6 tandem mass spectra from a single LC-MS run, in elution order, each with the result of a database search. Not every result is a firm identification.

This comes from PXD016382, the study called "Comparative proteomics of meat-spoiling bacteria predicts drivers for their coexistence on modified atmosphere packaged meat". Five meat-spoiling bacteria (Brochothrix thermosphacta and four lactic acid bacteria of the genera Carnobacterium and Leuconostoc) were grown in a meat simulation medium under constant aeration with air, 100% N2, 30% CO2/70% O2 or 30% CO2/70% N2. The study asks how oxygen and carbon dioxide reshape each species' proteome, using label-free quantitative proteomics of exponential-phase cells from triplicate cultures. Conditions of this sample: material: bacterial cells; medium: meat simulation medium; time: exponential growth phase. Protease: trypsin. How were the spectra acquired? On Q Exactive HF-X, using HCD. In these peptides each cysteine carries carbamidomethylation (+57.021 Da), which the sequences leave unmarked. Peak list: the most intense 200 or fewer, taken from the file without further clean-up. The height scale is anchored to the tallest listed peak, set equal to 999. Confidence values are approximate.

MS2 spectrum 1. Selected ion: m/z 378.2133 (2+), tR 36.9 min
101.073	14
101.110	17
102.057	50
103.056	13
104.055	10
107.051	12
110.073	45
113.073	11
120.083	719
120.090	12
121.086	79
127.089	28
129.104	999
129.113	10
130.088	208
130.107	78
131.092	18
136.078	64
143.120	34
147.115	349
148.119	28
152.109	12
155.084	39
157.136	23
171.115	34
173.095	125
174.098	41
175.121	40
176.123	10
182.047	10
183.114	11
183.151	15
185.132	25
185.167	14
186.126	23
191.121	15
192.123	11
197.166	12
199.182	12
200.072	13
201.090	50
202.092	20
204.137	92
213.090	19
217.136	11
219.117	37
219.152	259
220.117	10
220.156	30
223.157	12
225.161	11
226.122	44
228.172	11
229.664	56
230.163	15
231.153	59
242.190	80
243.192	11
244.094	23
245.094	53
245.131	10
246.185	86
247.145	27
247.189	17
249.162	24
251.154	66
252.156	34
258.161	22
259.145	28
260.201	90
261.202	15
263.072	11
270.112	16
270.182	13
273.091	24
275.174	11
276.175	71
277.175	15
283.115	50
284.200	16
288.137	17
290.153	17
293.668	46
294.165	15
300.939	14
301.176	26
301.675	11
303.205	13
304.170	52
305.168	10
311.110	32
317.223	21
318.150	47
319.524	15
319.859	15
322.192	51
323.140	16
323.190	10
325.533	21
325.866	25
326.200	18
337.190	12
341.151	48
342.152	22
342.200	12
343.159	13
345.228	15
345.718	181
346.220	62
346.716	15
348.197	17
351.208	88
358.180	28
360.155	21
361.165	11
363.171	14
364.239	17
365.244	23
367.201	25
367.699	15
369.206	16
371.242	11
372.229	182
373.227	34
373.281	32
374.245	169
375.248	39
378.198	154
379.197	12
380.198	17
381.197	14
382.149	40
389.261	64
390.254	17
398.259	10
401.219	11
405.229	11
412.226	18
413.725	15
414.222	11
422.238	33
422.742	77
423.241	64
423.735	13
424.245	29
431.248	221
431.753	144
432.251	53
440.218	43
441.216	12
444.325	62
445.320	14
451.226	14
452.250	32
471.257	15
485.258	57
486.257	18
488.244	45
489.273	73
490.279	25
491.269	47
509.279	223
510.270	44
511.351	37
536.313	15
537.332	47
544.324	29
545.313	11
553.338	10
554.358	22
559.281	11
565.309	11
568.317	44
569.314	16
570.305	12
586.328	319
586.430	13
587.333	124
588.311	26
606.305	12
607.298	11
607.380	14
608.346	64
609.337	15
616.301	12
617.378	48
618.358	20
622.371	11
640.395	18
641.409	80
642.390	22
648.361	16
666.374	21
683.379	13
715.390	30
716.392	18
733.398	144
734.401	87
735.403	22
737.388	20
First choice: FVGTFGK 99%
Assigned peaks: 101.110: K immonium, 120.083: F immonium, 121.086: F immonium isotope, 129.104: y1-H2O, 130.088: y1-NH3, 130.107: y1-H2O isotope, 131.092: y1-NH3 isotope, 147.115: y1, 148.119: y1 isotope, 186.126: y2-H2O, 204.137: y2, 219.152: a2, 220.156: a2 isotope, 247.145: b2, 276.175: a3, 277.175: a3 isotope, 304.170: b3, 351.208: y3, 363.171: int. GTFG, 369.206: prec-H2O++, 491.269: y5-H2O, 509.279: y5, 608.346: y6

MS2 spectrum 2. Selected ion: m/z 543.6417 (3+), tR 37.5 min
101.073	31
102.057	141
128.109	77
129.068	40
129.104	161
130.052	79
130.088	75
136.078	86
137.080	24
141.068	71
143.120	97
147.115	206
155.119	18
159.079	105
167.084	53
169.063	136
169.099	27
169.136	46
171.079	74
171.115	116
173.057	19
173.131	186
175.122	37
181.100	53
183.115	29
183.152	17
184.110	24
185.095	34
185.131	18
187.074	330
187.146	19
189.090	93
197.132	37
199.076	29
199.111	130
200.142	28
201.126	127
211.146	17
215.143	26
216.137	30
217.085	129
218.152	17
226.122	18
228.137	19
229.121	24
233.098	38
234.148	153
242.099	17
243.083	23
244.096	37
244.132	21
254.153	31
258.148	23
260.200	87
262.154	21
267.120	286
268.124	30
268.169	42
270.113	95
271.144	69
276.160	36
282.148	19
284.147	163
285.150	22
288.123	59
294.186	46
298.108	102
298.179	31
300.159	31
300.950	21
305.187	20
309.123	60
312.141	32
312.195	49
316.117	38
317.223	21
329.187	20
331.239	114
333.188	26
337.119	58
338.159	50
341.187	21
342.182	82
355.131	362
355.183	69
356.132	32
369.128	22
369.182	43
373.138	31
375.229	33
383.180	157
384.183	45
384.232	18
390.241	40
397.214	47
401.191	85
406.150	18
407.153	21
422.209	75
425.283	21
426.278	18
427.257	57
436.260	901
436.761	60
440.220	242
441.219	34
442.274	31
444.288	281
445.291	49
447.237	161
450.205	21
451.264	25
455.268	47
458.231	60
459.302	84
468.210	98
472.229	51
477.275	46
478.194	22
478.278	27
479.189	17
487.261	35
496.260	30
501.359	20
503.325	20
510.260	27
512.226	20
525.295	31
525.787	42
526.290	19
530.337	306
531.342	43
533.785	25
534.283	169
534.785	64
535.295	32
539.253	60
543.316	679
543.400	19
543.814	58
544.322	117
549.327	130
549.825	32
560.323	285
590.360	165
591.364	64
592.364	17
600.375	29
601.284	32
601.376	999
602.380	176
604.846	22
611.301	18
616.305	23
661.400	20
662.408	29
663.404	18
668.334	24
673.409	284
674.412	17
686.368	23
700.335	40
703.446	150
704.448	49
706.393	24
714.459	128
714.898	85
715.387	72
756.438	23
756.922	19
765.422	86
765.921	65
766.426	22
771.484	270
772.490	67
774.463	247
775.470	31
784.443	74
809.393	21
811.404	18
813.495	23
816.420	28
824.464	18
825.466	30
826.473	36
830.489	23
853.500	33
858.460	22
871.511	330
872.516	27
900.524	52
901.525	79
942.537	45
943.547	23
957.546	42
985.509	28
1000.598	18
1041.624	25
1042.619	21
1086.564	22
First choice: VTGSDKVEVNGVPLSK 90%
Assigned peaks: 102.057: E immonium, 129.104: y1-H2O, 130.088: y1-NH3, 147.115: y1, 173.131: a2, 183.115: b2-H2O, 201.126: b2, 216.137: y2-H2O, 234.148: y2, 258.148: b3, 426.278: y4-H2O, 427.257: y4-NH3, 444.288: y4, 445.291: y4 isotope, 600.375: y6, 714.898: y14++, 765.422: y15++, 765.921: y15++ isotope, 766.426: y15++ 2nd isotope, 813.495: y8, 816.420: b8, 942.537: y9, 943.547: y9 isotope, 1086.564: b11
Looks chimeric with: QMYALATTGK [z=2] - 305.187: y3, 477.275: y5, 590.360: y6, 661.400: y7, 824.464: y8

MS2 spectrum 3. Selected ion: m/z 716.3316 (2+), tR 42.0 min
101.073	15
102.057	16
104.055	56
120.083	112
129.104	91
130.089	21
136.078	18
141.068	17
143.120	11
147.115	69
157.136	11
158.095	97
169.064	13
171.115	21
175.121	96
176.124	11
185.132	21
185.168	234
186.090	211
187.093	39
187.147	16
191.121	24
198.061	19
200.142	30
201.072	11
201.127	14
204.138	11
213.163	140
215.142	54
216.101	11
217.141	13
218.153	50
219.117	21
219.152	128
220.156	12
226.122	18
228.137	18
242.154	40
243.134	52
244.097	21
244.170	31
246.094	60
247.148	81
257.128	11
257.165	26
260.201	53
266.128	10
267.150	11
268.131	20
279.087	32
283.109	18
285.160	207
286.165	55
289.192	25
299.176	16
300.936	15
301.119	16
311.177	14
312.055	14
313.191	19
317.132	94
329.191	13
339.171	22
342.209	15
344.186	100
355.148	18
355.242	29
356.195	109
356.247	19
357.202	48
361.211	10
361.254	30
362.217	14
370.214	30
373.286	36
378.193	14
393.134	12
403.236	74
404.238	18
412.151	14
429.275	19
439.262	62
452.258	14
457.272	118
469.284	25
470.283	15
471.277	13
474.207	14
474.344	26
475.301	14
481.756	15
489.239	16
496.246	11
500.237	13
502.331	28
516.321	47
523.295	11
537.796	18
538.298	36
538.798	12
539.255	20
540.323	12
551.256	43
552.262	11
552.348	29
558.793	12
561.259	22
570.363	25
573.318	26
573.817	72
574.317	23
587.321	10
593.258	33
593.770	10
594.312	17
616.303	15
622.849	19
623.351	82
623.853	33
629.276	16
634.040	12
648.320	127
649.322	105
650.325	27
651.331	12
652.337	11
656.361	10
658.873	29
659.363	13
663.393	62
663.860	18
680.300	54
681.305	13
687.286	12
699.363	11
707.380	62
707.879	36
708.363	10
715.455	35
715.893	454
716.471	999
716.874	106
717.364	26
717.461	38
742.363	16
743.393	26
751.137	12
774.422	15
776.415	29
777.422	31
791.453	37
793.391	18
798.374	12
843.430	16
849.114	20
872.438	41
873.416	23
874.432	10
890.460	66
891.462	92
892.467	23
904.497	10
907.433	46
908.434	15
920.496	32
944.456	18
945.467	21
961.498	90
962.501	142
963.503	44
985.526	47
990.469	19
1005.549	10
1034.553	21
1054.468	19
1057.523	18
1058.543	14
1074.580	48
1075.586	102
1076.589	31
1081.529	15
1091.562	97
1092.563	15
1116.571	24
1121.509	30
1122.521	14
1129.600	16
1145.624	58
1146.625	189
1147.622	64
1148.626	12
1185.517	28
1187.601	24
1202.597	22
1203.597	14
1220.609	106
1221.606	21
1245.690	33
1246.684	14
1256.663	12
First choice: FVMM(ox)NIEGM(ox)EAK 90%
Assigned peaks: 102.057: E immonium, 104.055: M immonium, 120.083: F immonium, 129.104: y1-H2O, 130.089: y1-NH3, 147.115: y1, 200.142: y2-H2O, 201.127: y2-NH3, 218.153: y2, 219.152: a2, 220.156: a2 isotope, 247.148: b2, 378.193: b3, 551.256: y5, 552.262: y5 isotope, 561.259: y10-CH4SO++, 593.258: y10++, 616.303: y6-CH4SO, 680.300: y6, 681.305: y6 isotope, 793.391: y7, 843.430: y8-CH4SO, 907.433: y8, 908.434: y8 isotope, 990.469: y9-CH4SO, 1054.468: y9, 1121.509: y10-CH4SO, 1122.521: y10-CH4SO isotope, 1185.517: y10

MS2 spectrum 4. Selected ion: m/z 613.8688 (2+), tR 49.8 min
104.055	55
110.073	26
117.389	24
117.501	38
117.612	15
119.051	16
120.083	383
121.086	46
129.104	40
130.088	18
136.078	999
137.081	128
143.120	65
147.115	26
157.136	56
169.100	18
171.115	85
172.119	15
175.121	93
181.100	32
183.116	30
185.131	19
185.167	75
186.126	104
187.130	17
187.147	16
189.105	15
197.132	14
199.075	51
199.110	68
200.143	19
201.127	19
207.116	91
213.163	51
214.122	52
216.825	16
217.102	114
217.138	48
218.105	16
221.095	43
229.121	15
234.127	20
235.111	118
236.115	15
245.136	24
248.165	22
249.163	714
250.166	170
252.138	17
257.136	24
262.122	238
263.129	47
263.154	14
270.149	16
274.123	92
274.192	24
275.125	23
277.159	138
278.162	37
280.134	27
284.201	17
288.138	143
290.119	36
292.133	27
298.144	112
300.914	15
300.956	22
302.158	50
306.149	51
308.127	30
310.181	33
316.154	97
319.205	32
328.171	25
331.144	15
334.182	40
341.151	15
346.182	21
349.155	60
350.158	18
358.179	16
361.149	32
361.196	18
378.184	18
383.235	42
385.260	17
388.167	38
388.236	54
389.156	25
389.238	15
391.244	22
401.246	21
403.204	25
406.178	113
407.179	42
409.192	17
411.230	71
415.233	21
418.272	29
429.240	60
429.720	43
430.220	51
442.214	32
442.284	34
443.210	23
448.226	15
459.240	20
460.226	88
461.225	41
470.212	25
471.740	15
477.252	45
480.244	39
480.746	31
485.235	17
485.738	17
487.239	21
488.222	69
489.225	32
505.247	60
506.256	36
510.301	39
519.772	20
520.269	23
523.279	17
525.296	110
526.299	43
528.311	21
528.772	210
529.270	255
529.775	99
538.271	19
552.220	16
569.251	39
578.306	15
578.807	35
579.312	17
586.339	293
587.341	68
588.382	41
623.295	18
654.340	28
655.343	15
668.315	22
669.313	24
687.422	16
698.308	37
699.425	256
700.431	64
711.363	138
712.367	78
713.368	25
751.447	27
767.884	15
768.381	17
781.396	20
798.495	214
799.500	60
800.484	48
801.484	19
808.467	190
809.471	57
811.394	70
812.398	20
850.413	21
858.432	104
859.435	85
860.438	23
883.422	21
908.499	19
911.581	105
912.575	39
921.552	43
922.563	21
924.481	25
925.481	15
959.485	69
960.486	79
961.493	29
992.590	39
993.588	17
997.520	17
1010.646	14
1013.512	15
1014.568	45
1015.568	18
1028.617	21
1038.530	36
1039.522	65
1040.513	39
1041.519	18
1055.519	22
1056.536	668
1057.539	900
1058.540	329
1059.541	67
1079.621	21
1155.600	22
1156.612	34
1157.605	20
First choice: ESVIVLGSGPIR 80%; or ESVLVLGSGPIR 10%
Assigned peaks (best match): 175.121: y1, 199.075: b2-H2O, 298.144: b3-H2O, 316.154: b3, 385.260: y3, 401.246: a4, 411.230: b4-H2O, 429.240: b4, 442.284: y4, 510.301: b5-H2O, 528.311: b5, 586.339: y6, 587.341: y6 isotope, 699.425: y7, 700.431: y7 isotope, 798.495: y8, 799.500: y8 isotope, 911.581: y9, 1010.646: y10
Looks chimeric with: FSAIGYGIVATK [z=2] - 147.115: y1, 235.111: b2, 248.165: y2, 306.149: b3, 319.205: y3, 418.272: y4, 588.382: y6, 751.447: y7, 808.467: y8, 908.499: b9, 921.552: y9, 992.590: y10, 1079.621: y11

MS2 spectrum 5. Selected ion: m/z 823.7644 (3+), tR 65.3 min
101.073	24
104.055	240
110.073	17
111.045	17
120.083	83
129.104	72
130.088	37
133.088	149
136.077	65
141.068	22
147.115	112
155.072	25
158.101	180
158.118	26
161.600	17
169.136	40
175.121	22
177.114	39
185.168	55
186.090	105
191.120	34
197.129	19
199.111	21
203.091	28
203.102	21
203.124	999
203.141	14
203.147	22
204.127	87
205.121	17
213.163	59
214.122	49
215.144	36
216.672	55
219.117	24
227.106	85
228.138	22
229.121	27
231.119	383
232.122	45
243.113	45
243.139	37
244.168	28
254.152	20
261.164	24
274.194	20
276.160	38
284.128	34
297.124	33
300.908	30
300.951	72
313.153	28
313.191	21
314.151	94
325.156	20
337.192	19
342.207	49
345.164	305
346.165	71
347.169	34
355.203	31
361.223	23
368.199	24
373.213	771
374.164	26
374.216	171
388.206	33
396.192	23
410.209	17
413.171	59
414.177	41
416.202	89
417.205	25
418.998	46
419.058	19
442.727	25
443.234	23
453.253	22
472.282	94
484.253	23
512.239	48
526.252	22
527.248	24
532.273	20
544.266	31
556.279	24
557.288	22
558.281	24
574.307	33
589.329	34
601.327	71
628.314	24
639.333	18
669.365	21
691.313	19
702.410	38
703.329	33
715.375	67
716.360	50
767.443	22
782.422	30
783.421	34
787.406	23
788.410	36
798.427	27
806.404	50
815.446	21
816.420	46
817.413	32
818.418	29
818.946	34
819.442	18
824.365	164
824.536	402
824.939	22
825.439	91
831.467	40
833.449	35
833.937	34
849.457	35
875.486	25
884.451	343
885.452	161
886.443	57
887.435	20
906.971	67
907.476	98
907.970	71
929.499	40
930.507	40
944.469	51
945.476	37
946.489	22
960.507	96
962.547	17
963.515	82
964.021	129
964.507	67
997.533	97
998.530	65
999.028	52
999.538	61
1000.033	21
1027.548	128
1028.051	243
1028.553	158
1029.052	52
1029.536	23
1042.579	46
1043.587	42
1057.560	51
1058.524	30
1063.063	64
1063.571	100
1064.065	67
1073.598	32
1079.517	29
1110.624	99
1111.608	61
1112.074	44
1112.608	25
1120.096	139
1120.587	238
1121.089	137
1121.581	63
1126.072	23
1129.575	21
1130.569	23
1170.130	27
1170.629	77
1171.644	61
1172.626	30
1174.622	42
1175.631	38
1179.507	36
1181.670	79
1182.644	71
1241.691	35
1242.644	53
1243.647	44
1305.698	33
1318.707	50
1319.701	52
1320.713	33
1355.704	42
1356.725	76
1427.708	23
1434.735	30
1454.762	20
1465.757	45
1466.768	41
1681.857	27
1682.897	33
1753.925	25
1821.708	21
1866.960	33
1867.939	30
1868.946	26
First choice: MVNAGALFAEFHALLPADEVPEK 99%
Assigned peaks: 104.055: M immonium, 110.073: H immonium, 120.083: F immonium, 129.104: y1-H2O, 130.088: y1-NH3, 147.115: y1, 186.090: int. NA, 191.120: int. FA-CO, 199.111: int. PE-CO, 203.124: a2, 204.127: a2 isotope, 214.122: int. VN, 219.117: int. FA, 227.106: int. PE, 229.121: int. EV, 231.119: b2, 232.122: b2 isotope, 243.113: int. NAG, 261.164: int. LF, 276.160: y2, 284.128: int. PAD, 313.191: int. AGAL, 314.151: int. NAGA, 345.164: b3, 346.165: b3 isotope, 347.169: b3 2nd isotope, 355.203: y3-H2O, 373.213: y3, 374.216: y3 isotope, 388.206: a4, 413.171: int. PADE, 416.202: b4, 417.205: b4 isotope, 442.727: y8++, 472.282: y4, 512.239: int. PADEV, 526.252: b6-H2O, 544.266: b6, 601.327: y5, 639.333: b7-H2O, 716.360: y6, 833.449: y15++, 884.451: y8, 885.452: y8 isotope, 906.971: y16++, 907.476: y16++ isotope, 907.970: y16++ 2nd isotope, 963.515: y17++, 964.021: y17++ isotope, 997.533: y9, 998.530: y9 isotope, 999.538: y9 2nd isotope, 1027.548: y19++, 1028.051: y19++ isotope, 1028.553: y19++ 2nd isotope, 1029.052: y19++ 3rd isotope, 1063.063: y20++, 1063.571: y20++ isotope, 1064.065: y20++ 2nd isotope, 1110.624: y10, 1120.096: y21++, 1181.670: y11, 1318.707: y12, 1319.701: y12 isotope, 1320.713: y12 2nd isotope, 1454.762: b14-H2O, 1682.897: b16, 1753.925: b17

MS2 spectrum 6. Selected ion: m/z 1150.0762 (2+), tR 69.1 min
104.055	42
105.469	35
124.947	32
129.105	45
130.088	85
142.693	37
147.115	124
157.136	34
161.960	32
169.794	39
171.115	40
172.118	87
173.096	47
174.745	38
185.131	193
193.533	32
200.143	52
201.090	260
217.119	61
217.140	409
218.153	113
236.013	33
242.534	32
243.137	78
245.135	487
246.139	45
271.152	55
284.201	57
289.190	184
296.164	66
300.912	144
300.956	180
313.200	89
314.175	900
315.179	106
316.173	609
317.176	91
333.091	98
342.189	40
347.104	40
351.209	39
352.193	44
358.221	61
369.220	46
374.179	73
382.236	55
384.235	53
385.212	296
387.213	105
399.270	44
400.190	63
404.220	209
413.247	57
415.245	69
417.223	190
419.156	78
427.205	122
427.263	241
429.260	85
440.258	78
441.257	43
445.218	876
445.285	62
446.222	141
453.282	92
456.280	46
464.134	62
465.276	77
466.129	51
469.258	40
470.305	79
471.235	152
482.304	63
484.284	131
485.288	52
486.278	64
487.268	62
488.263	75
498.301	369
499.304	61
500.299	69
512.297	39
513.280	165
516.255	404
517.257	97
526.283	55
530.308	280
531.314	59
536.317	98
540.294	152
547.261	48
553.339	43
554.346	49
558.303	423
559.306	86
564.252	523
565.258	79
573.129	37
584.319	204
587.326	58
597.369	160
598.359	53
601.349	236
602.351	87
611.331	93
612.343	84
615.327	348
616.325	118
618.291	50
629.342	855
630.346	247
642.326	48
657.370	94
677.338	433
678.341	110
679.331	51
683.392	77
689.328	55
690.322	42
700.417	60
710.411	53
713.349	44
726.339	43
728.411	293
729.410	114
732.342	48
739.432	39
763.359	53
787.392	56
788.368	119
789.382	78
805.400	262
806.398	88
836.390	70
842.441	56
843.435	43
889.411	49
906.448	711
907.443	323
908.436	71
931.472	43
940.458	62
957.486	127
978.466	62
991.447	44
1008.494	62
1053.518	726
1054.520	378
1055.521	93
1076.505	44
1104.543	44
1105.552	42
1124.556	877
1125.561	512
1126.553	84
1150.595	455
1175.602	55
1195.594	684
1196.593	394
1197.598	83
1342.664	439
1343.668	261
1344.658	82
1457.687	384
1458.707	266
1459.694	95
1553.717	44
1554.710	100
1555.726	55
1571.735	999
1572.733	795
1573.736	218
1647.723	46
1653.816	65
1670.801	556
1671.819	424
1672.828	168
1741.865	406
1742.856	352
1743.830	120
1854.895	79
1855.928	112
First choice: MLAELAVNDFAAFTQLCDAAK 99%
Assigned peaks: 104.055: M immonium, 129.105: y1-H2O, 130.088: y1-NH3, 147.115: y1, 157.136: int. LA-CO, 171.115: int. AV, 173.096: int. AE-CO, 185.131: int. LA, 200.143: y2-H2O, 201.090: int. AE, 217.140: a2, 218.153: y2, 243.137: int. EL, 245.135: b2, 246.139: b2 isotope, 284.201: int. LAV, 289.190: y3, 296.164: int. LAE-H2O, 314.175: int. LAE, 315.179: int. LAE isotope, 316.173: b3, 317.176: b3 isotope, 347.104: int. CDA, 385.212: int. AELA, 400.190: int. AVND, 404.220: y4, 413.247: int. ELAV, 417.223: a4, 427.205: b4-H2O, 427.263: int. LAEL, 445.218: b4, 446.222: b4 isotope, 530.308: a5, 531.314: a5 isotope, 540.294: b5-H2O, 558.303: b5, 559.306: b5 isotope, 564.252: y5, 565.258: y5 isotope, 601.349: a6, 602.351: a6 isotope, 611.331: b6-H2O, 629.342: b6, 630.346: b6 isotope, 677.338: y6, 678.341: y6 isotope, 700.417: a7, 728.411: b7, 729.410: b7 isotope, 787.392: y7-H2O, 788.368: y7-NH3, 805.400: y7, 806.398: y7 isotope, 906.448: y8, 940.458: b9-NH3, 957.486: b9, 1053.518: y9, 1054.520: y9 isotope, 1055.521: y9 2nd isotope, 1124.556: y10, 1125.561: y10 isotope, 1175.602: b11, 1195.594: y11, 1196.593: y11 isotope, 1197.598: y11 2nd isotope, 1342.664: y12, 1343.668: y12 isotope, 1457.687: y13, 1553.717: y14-H2O, 1554.710: y14-NH3, 1555.726: y14-NH3 isotope, 1571.735: y14, 1572.733: y14 isotope, 1573.736: y14 2nd isotope, 1670.801: y15